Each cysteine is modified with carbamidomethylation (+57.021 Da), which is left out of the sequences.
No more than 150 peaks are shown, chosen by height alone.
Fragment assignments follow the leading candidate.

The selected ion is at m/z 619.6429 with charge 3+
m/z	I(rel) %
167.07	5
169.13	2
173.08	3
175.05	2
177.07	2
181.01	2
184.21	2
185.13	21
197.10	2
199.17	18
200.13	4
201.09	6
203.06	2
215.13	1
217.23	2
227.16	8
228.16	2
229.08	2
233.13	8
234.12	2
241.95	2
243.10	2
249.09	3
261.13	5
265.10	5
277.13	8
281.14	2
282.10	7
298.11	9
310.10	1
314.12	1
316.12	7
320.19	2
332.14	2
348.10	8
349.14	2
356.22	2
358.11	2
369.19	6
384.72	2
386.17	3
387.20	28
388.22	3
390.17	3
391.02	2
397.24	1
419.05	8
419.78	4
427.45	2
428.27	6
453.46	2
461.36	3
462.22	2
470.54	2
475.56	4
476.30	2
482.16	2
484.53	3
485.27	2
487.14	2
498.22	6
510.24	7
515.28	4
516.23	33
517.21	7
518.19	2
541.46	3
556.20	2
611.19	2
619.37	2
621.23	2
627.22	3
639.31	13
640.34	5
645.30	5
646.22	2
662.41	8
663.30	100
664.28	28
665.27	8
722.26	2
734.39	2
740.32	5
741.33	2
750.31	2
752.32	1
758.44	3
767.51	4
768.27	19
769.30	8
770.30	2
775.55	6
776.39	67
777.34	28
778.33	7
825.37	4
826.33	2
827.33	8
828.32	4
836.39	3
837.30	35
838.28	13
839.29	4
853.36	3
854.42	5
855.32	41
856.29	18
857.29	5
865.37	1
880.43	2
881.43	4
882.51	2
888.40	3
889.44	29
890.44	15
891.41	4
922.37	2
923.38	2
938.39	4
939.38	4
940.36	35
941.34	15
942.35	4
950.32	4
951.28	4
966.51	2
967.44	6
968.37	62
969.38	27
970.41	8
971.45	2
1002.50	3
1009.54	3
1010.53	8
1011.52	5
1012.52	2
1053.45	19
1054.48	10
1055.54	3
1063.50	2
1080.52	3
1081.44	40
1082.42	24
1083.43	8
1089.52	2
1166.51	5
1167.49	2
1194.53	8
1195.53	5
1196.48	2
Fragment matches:
185.13	y1 +R[Label:13C(6)15N(4)]
316.12	y2 +M
387.20	y3 +A
516.23	y4 +E
663.30	y5 +F
776.39	y6 +L
889.44	y7 +L
1002.50	y8 +L
1089.52	y9 +S
282.10	b2 +DR[Label:13C(6)15N(4)]
510.24	b4 +PM
639.31	b5 +E
768.27	b6 +E
855.32	b7 +S
968.37	b8 +L
1081.44	b9 +L
1194.53	b10 +L
167.07	y1-H2O
298.11	y2-H2O
369.19	y3-H2O
498.22	y4-H2O
645.30	y5-H2O
265.10	b2-NH3
837.30	b14^2+ or b7-H2O
388.22	y3 iso1
517.21	y4 iso1
640.34	b5 iso1
646.22	y5-H2O iso1
664.28	y5 iso1
769.30	b6 iso1
777.34	y6 iso1
856.29	b7 iso1
890.44	y7 iso1
969.38	b8 iso1
1082.42	b9 iso1
1195.53	b10 iso1
Best candidate: DR[Label:13C(6)15N(4)]PMEESLLLFEAMR[Label:13C(6)15N(4)] (0.99)
Formula: C67[13C]12H129N13[15N]8O25S2 | Monoisotopic mass: 1855.9075 Da | Backbone bonds with an ion: 12 of 14 | Source protein: Glutamine--tRNA ligase (QARS1, P47897) | Observed mass: 1855.907 Da

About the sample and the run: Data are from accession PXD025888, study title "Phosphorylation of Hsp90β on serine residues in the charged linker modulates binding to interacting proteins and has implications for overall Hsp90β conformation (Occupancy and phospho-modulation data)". Sample species: Homo sapiens. Source instrument: Orbitrap Fusion. Fragment m/z values are accurate only to about 0.5.